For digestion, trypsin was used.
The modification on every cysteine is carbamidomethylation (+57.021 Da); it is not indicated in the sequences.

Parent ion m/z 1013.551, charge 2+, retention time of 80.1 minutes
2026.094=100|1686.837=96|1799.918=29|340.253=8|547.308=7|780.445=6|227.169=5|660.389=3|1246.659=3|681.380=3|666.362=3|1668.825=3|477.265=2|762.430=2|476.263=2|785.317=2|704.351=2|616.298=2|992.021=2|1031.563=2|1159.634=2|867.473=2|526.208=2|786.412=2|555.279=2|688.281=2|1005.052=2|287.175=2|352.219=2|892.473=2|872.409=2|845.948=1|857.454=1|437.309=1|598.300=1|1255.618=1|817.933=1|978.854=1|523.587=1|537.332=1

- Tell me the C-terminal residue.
  K = lysine.

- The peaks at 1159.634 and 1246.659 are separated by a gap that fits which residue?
  The observed gap, 87.025, agrees with the residue mass of serine (S), 87.032.

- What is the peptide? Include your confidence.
    ILLPEDVSQEELLATIDK [0.99]

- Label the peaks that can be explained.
  * 340.253 = b_3
* 437.309 = b_4
* 476.263 = y_4
* 547.308 = y_5
* 660.389 = y_6
* 681.380 = b_6
* 762.430 = b_7-H2O
* 780.445 = b_7
* 867.473 = b_8
* 1005.052 = precursor-NH3(2+)
* 1031.563 = y_9
* 1159.634 = y_10
* 1246.659 = y_11
* 1668.825 = y_15-H2O
* 1686.837 = y_15
* 1799.918 = y_16
* 2026.094 = precursor

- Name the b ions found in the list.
  b3, b4, b6, b7 and b8.